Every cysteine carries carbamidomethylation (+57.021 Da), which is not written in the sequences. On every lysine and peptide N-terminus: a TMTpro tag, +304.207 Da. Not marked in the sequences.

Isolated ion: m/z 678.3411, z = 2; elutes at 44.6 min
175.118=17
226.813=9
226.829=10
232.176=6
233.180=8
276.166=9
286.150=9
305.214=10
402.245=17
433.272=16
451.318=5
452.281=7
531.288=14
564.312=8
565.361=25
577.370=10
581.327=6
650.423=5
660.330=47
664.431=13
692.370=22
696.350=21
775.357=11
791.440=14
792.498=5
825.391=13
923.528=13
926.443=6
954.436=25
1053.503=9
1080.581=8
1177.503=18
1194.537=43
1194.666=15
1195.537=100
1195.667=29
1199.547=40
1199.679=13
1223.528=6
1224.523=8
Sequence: FQ(deam)DEEVQR (0.99)
Elemental formula: C52[13C]7H91N13[15N]2O21 | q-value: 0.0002 | Precursor neutral mass: 1354.668 Da
Labelled peaks: 175.118 (y1) | 286.150 (y2-NH3) | 305.214 (tag ion) | 402.245 (y3) | 452.281 (b1) | 531.288 (y4) | 581.327 (b2) | 660.330 (y5) | 696.350 (b3) | 775.357 (y6) | 825.391 (b4) | 926.443 (a5) | 954.436 (b5) | 1053.503 (b6)

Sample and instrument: Peptides were produced with trypsin as the protease. Acquisition was done on Orbitrap Fusion Lumos.